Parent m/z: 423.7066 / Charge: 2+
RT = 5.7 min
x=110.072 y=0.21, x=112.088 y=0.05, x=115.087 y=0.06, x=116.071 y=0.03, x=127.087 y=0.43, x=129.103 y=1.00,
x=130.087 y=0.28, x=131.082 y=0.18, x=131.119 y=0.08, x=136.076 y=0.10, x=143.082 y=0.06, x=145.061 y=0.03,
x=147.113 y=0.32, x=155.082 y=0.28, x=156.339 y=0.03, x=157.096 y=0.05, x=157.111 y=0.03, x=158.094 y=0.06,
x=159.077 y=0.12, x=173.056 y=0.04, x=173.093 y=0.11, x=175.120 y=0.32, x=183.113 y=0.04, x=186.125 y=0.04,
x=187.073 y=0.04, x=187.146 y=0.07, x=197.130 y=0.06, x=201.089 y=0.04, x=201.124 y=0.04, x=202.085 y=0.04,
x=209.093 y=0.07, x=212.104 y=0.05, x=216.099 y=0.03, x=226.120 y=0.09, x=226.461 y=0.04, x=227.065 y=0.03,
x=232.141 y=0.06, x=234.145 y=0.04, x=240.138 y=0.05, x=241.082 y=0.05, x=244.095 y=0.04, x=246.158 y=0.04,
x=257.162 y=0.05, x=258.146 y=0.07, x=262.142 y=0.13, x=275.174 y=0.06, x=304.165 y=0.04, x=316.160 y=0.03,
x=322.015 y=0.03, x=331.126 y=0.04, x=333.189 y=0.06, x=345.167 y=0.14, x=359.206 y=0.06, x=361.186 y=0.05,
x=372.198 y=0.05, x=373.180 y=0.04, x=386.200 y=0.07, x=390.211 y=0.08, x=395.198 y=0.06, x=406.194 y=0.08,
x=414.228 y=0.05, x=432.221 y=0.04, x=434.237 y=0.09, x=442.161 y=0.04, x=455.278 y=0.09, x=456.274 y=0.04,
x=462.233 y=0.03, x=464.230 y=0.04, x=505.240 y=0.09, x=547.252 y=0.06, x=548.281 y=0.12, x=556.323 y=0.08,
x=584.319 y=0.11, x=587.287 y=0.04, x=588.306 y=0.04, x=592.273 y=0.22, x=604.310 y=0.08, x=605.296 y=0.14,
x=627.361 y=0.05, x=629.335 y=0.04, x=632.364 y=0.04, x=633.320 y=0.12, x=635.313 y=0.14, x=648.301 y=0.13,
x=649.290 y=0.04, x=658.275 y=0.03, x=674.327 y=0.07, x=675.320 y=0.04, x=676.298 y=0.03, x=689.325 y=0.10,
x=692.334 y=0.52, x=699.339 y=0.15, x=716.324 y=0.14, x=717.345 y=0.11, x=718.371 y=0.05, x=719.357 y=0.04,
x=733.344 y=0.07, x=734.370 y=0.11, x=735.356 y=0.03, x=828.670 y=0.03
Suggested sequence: GPGSNTTGR (probable)
Modified residues: none
Monoisotopic mass: 845.3991 Da
Precursor error: -0.6 ppm
Explained intensity: 25%
Backbone bonds with an ion: 8 of 8
Measured neutral mass: 845.399 Da
Ion assignments:
y1 +R 175.120
y2 +G 232.141
y3 +T 333.189
y4 +T 434.237
y5 +N 548.281
y6 +S 635.313
y7 +G 692.334
y8 2+ +P 395.198
b2 +GP 155.082
b3 +G 212.104
y1-H2O 157.111
y1-NH3 158.094
y3-NH3 316.160
y7-H2O 674.327
a2 127.087
imm(R-NH3) 112.088

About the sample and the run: Protein cleavage by trypsin. The peptide ions were fragmented by HCD.